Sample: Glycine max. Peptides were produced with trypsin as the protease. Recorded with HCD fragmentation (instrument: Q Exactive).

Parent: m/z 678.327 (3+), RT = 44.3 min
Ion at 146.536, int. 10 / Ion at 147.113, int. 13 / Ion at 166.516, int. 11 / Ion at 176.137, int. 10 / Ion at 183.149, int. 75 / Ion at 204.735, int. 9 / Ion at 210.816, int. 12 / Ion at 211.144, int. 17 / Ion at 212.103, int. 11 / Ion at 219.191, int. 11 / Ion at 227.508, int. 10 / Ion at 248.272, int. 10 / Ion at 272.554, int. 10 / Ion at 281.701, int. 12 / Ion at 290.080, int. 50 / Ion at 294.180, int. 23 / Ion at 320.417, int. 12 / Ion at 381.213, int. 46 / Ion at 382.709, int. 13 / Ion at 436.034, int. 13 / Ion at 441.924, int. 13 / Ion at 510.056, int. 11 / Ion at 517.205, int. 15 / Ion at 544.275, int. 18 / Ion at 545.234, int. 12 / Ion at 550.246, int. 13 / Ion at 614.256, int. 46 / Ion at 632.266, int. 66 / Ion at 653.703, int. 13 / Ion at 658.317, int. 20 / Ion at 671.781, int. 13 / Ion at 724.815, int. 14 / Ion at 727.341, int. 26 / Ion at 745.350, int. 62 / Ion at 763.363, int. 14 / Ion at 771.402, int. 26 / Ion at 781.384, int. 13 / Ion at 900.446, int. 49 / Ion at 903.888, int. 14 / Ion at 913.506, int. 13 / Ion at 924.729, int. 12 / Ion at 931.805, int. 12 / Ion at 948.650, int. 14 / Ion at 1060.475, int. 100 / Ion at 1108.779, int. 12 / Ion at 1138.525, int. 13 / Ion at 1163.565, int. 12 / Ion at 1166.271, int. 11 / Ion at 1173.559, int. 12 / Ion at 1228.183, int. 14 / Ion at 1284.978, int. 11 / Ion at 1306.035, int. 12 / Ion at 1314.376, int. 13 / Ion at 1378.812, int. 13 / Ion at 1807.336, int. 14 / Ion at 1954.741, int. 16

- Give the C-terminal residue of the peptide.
  K = lysine.

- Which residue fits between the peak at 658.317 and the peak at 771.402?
  Observed difference: 113.085. Matching residue: leucine or isoleucine (L/I). Residue mass: 113.084.

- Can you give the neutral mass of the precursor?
  2031.959 Da; that is (m/z − 1.00728) times 3.

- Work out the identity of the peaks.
  y1 +K = 147.113, y2 +F = 294.180, y3 +S = 381.213, y4 +Y = 544.275, y5 +N = 658.317, y6 +I = 771.402, y7 +E = 900.446, y8 +C(cam) = 1060.475, y9 +I = 1173.559, b2 +NP = 212.103, b7 = 763.363, b5-H2O = 545.234, b6-H2O = 632.266, b7-H2O = 745.350, internal IP-CO = 183.149, internal IP = 211.144, internal C(cam)E = 290.080, internal C(cam)EIN = 517.205, internal PIC(cam)EIN = 727.341

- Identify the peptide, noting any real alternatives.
  - NPYSTSIPIC(cam)EINYSFK (0.99)

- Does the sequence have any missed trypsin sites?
  Count: 0.

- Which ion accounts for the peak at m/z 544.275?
  At m/z 544.275: y4, corresponding to the last 4 residues (YSFK), charge 1+.

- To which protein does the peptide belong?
  Seed maturation protein PM22 (PM22, Q9XER5), residues 49 to 65.

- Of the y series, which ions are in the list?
  y1, y2, y3, y4, y5, y6, y7, y8 and y9.